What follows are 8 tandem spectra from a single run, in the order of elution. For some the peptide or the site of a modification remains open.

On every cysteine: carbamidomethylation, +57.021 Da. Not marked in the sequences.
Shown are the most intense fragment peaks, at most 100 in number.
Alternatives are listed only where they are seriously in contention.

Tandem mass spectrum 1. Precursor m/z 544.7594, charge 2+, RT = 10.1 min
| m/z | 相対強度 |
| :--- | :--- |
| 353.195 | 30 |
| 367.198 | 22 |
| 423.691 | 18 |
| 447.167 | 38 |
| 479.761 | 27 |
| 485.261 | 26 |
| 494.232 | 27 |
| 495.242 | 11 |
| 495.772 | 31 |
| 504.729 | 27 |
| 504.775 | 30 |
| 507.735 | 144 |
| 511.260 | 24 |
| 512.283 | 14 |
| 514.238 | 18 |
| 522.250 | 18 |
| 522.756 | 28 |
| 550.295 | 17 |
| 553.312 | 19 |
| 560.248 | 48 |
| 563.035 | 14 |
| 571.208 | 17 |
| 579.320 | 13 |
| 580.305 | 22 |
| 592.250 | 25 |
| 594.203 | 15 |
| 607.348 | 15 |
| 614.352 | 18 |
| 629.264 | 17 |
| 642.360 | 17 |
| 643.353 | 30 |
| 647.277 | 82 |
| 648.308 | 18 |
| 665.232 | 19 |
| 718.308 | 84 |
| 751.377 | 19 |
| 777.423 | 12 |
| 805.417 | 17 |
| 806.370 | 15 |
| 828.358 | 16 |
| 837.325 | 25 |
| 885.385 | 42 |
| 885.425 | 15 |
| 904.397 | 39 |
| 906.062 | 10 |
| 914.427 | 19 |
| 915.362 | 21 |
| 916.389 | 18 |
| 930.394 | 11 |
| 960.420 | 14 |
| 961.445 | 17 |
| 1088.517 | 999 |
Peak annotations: none made
Interpretation: unassigned

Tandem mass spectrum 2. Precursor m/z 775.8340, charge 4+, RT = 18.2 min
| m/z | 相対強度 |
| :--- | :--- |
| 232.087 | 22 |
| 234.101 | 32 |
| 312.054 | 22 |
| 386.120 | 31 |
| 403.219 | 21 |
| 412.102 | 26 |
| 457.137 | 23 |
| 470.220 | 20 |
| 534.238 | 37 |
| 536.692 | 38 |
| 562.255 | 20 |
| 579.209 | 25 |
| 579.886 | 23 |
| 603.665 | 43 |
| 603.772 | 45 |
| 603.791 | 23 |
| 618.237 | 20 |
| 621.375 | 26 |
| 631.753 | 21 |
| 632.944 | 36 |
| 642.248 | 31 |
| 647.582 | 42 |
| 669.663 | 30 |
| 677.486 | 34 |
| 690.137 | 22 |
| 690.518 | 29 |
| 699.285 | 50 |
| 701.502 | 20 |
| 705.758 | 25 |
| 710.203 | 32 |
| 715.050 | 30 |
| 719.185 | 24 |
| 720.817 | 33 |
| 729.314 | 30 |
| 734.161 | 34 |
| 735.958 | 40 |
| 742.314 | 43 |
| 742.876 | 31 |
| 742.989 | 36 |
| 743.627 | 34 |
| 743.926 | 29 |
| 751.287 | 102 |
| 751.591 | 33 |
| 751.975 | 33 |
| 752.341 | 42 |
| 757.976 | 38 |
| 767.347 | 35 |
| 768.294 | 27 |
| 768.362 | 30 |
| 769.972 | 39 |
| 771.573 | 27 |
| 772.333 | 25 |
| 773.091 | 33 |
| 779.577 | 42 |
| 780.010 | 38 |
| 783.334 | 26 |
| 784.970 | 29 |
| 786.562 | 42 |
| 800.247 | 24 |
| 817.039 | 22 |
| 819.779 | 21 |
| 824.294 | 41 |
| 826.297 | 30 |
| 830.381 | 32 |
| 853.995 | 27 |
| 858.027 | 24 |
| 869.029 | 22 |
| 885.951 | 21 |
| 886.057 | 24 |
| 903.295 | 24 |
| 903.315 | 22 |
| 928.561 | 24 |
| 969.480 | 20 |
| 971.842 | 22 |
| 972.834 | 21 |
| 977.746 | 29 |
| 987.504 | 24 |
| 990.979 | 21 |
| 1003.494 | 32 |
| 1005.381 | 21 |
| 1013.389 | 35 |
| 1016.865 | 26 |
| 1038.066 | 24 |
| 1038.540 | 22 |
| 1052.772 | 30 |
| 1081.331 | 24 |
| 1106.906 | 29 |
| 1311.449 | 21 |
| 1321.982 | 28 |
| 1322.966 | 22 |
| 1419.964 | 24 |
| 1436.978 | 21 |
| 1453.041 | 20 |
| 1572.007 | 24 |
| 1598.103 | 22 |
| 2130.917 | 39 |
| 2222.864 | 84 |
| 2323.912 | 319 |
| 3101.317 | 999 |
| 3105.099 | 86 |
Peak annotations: none made
Interpretation: none found

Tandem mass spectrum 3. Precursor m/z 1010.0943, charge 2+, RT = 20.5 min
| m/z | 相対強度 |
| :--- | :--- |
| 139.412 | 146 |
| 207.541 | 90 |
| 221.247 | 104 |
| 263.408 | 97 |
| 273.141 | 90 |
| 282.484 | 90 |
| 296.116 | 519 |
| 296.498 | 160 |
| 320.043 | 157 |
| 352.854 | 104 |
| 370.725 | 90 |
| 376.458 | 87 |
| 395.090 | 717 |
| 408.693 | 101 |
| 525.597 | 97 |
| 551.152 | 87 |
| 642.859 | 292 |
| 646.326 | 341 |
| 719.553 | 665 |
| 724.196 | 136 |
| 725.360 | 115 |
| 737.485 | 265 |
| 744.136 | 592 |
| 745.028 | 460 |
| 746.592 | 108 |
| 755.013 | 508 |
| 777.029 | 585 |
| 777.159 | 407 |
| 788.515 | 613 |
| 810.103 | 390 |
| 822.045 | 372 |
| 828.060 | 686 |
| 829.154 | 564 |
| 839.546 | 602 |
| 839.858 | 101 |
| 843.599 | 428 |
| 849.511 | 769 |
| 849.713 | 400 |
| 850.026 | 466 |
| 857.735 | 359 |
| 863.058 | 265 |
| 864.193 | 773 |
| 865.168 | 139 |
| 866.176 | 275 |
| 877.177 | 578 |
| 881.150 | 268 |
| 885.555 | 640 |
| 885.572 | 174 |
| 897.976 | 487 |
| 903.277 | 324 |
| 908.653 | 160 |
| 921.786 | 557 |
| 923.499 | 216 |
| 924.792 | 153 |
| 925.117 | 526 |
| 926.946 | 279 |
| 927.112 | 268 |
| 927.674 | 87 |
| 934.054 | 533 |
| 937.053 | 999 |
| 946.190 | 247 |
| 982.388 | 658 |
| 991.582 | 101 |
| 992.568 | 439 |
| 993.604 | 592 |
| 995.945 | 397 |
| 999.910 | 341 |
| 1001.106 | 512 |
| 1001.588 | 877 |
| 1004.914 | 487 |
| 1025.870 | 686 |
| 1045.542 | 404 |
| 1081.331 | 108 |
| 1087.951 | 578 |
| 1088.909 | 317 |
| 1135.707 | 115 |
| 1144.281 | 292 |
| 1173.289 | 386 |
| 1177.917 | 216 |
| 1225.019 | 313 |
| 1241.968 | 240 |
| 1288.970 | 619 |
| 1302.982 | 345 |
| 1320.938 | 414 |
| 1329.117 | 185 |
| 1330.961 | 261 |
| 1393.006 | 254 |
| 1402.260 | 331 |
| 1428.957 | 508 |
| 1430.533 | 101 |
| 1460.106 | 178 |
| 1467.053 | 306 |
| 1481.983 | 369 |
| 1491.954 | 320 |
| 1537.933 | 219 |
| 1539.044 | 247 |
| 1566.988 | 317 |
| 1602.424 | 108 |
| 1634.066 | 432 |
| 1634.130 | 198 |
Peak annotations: none made
Interpretation: unknown

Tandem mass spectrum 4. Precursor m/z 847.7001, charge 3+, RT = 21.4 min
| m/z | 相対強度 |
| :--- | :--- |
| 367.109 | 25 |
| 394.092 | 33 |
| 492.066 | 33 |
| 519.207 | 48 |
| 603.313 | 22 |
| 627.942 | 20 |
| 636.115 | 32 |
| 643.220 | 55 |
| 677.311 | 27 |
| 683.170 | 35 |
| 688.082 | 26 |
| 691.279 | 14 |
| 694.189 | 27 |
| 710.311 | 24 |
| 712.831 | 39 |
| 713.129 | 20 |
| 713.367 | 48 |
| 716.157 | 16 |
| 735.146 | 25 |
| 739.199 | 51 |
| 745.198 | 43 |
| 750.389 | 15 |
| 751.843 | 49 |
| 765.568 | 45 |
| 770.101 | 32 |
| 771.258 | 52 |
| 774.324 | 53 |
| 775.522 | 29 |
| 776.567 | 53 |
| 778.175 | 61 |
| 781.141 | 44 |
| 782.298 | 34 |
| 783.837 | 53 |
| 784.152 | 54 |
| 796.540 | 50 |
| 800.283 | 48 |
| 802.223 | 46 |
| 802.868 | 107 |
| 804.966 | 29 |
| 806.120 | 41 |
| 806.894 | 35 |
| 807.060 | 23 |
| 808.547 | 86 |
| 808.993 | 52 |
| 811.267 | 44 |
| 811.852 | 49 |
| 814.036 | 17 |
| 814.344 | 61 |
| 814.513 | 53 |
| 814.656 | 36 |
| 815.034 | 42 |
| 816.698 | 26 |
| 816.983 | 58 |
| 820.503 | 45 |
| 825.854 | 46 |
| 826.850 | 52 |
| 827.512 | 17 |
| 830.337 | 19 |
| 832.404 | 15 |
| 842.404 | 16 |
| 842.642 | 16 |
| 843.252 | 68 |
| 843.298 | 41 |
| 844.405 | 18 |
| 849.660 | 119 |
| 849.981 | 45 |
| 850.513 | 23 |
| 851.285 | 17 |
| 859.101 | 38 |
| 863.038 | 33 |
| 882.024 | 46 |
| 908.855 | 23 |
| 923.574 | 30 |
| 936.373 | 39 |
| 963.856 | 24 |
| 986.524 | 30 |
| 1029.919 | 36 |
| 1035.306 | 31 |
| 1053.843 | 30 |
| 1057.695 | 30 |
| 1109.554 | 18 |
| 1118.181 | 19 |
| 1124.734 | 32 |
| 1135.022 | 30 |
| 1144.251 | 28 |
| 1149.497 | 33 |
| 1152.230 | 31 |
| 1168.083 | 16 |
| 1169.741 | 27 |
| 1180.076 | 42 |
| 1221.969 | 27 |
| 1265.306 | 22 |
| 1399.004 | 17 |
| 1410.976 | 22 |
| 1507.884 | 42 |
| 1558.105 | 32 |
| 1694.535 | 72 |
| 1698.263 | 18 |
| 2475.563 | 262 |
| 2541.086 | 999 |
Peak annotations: none made
Interpretation: unknown

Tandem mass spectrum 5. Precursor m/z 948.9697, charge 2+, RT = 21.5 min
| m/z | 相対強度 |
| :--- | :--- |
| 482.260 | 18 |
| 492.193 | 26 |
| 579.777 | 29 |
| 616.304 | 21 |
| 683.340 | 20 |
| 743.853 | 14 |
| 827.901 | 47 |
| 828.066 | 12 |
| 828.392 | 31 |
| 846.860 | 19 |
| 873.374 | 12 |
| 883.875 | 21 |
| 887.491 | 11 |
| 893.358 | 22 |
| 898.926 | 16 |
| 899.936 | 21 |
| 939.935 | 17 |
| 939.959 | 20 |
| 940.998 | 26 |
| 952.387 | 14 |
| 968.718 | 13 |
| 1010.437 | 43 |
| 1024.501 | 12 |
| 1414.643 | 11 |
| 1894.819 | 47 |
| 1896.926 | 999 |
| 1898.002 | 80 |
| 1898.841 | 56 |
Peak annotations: none made
Interpretation: none found

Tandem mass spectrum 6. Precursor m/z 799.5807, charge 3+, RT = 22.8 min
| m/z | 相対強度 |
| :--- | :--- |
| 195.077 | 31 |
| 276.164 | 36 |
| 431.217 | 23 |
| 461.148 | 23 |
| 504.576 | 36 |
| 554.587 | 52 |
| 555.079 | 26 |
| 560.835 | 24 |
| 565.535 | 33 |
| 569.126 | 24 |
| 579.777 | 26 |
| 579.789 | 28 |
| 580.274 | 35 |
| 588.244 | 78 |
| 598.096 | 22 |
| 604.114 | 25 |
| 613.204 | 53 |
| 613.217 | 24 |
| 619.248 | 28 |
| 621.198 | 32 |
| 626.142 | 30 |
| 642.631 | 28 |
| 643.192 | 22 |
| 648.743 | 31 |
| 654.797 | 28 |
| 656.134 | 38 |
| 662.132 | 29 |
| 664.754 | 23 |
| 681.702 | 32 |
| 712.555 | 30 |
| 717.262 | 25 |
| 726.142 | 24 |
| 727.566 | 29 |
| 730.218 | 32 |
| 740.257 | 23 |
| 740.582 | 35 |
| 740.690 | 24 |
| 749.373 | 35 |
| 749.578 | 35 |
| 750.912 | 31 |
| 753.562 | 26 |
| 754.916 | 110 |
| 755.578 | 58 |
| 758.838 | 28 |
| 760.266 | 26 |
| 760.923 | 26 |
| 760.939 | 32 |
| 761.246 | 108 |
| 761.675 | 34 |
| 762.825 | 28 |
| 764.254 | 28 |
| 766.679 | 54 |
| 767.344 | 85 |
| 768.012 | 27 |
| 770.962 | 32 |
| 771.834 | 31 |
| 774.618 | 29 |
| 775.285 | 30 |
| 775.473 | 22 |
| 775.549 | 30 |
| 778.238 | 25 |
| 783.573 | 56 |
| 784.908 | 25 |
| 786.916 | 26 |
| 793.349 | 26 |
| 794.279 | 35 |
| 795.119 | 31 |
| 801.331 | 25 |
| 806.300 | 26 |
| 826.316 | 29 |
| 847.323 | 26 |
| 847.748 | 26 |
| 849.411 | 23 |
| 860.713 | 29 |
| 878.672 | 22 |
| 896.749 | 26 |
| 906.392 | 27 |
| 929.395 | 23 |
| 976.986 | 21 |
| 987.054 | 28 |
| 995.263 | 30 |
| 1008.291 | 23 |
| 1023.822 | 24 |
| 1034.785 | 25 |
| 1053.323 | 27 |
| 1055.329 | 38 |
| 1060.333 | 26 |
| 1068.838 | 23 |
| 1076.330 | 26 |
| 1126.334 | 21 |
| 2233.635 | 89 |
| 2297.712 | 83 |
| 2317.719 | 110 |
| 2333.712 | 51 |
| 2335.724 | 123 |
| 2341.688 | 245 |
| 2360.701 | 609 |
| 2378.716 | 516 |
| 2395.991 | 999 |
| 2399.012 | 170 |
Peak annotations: none made
Interpretation: no confident match

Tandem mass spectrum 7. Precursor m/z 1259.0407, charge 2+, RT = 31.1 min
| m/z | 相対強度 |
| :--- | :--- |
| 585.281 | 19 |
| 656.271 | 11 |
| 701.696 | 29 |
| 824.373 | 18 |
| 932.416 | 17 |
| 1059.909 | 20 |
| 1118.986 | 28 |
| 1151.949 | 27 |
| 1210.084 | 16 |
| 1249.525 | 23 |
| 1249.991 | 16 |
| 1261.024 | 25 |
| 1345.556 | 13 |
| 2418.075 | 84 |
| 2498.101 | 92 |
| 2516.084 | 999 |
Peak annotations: none made
Interpretation: none found

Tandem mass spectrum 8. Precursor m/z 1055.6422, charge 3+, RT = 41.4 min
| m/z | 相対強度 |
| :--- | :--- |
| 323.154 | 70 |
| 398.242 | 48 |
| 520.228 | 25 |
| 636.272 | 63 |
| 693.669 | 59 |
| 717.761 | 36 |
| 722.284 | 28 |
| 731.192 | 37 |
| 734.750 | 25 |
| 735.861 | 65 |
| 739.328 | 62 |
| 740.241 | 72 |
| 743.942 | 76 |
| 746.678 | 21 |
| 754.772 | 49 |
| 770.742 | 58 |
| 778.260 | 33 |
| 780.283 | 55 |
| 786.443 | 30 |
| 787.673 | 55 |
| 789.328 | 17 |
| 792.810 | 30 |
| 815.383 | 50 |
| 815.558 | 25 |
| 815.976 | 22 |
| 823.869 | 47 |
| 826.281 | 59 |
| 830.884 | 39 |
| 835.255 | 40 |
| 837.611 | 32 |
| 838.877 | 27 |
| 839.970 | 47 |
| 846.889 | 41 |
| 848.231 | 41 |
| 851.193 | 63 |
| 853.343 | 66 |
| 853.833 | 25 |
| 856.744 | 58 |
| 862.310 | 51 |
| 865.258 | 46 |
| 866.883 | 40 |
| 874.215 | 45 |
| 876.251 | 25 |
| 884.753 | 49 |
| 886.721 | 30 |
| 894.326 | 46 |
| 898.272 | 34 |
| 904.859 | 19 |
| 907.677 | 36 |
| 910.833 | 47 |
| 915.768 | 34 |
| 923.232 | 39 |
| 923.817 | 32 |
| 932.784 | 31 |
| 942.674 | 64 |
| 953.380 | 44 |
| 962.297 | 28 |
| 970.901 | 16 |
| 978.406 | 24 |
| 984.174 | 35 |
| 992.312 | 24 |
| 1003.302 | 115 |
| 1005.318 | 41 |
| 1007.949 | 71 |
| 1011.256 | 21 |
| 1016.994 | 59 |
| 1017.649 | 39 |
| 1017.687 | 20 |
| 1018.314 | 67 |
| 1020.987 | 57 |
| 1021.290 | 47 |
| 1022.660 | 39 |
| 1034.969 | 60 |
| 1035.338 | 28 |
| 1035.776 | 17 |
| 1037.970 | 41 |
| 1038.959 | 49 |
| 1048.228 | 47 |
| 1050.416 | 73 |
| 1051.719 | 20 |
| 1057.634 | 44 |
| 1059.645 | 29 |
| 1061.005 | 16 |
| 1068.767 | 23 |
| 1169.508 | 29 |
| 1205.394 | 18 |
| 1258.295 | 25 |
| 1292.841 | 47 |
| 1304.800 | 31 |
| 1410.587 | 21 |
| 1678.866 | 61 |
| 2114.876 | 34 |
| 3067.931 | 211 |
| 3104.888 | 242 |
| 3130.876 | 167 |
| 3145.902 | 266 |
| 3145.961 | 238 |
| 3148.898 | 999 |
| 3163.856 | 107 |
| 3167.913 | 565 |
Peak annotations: none made
Interpretation: no confident match

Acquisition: Organism(s): Homo sapiens. Peptides were generated by digestion with trypsin.